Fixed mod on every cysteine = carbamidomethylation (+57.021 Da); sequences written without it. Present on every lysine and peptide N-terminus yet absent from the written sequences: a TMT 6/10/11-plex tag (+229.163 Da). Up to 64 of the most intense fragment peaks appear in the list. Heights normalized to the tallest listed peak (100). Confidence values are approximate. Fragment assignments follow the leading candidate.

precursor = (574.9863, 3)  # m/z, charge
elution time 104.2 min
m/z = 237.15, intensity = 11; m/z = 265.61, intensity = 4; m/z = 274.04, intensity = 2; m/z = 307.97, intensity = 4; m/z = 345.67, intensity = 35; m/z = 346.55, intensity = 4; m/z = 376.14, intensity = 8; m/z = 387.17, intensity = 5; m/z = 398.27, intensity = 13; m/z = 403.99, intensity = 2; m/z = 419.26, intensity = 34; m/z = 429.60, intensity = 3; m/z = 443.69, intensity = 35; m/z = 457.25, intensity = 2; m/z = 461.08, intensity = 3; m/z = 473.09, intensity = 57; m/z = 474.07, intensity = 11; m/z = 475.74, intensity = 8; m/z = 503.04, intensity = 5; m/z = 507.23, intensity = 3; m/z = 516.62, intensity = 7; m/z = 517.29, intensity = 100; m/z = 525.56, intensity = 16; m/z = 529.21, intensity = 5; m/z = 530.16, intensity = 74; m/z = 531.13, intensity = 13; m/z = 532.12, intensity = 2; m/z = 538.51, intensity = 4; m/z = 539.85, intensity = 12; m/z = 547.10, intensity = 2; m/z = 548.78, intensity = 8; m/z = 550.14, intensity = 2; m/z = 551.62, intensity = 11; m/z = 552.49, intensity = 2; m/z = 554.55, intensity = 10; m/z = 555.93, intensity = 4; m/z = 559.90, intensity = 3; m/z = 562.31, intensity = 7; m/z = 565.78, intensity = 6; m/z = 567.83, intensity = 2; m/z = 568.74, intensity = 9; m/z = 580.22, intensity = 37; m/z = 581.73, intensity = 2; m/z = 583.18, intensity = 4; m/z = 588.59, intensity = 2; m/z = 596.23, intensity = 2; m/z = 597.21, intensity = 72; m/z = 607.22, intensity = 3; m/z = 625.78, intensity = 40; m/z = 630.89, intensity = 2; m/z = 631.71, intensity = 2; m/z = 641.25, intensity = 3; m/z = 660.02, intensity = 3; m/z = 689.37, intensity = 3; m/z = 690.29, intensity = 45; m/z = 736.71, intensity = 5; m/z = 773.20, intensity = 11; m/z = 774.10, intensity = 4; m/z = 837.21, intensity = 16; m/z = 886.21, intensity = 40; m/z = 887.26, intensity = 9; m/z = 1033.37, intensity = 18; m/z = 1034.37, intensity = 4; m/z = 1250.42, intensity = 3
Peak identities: {"y1 +K": 376.14, "y2 +P": 473.09, "y2 2+": 237.15, "y3 +G": 530.16, "y3 2+": 265.61, "y4 +C": 690.29, "y4 2+": 345.67, "y5 +F": 837.21, "y5 2+": 419.26, "y6 2+ +I": 475.74, "b2 +IN": 457.25, "b5 +VGC": 773.20, "b5 2+": 387.17, "b6 +I": 886.21, "b6 2+": 443.69, "b7 +F": 1033.37, "b7 2+": 517.29, "b8 2+ +C": 597.21, "b9 +G": 1250.42, "b9 2+": 625.78, "b4-NH3": 596.23, "prec-H2O 3+": 568.74, "y2 isotope": 474.07, "y3 isotope": 531.13, "b5 isotope": 774.10, "b6 isotope": 887.26, "b7 isotope": 1034.37}
Peptide call: INVGCIFCGPK, probability 99%
Modified residues: only the fixed ones
Backbone bonds with an ion: 7 of 10
Protein: HBS1-like protein (Hbs1l, Q69ZS7)
Position in protein: 560-570
Species: Mus musculus
Precursor neutral mass: 1721.937 Da
Order taken from the database: I1-N2, V3-C5

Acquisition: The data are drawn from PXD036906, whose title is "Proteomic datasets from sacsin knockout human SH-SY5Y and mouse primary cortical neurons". In terms of species, the sample is from Mus musculus. For digestion, trypsin was used. Ions fragmented via CID. Fragment m/z values are accurate only to about 0.5.